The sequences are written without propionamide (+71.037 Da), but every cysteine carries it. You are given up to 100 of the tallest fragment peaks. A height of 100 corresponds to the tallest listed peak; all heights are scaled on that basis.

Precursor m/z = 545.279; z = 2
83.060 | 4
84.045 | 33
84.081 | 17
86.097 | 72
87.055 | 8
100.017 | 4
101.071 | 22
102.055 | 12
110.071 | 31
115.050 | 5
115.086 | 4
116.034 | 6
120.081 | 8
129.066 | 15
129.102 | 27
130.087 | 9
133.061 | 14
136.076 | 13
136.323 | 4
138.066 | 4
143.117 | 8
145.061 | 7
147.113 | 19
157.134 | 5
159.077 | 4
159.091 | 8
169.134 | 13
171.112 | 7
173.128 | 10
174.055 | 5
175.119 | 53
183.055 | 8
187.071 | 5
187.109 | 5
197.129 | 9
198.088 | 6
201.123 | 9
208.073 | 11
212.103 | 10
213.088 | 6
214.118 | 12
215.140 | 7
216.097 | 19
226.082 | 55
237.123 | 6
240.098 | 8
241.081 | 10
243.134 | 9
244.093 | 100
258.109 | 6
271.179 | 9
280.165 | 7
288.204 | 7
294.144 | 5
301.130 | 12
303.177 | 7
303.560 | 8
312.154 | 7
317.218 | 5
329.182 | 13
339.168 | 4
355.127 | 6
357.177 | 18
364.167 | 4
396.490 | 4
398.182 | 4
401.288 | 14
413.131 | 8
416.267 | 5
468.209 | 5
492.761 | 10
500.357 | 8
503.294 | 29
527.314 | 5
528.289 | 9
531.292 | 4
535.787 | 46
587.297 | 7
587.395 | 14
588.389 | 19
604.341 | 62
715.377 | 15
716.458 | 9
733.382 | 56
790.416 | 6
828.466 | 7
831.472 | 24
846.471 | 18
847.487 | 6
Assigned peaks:
| m/z | ion |
|---|---|
| 84.045 | immonium E-H2O |
| 86.097 | immonium L/I |
| 101.071 | immonium Q |
| 102.055 | immonium E |
| 116.034 | b1 |
| 173.128 | int(SL-CO) |
| 175.119 | y1 |
| 201.123 | int(SL) |
| 215.140 | int(LE-CO) |
| 216.097 | a2 |
| 226.082 | b2-H2O |
| 243.134 | int(LE) |
| 244.093 | b2 |
| 303.177 | y2 |
| 329.182 | a3 |
| 339.168 | b3-H2O |
| 357.177 | b3 |
| 468.209 | b4-H2O |
| 503.294 | y4 |
| 604.341 | y5 |
| 715.377 | y6-H2O |
| 733.382 | y6 |
| 846.471 | y7 |
Top candidate: [+27.9949]-SQLETSLQR (prob. 85%)
Mods: formylation on the N-terminus
Chemical formula: C44H76N14O18
Calculated mass: 1088.5462 Da
Matched intensity: 50%
Bonds covered: 7 of 8
Observed mass: 1088.543 Da

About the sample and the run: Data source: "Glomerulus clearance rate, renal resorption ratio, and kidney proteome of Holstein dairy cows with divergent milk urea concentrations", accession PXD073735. The origin of the sample is Bos taurus. Sample details: strain: German Holstein; material: kidney cortex and medulla; medium: total mixed ration, 15% crude protein. The proteins were cleaved with trypsin. The peptides were measured on Q Exactive HF.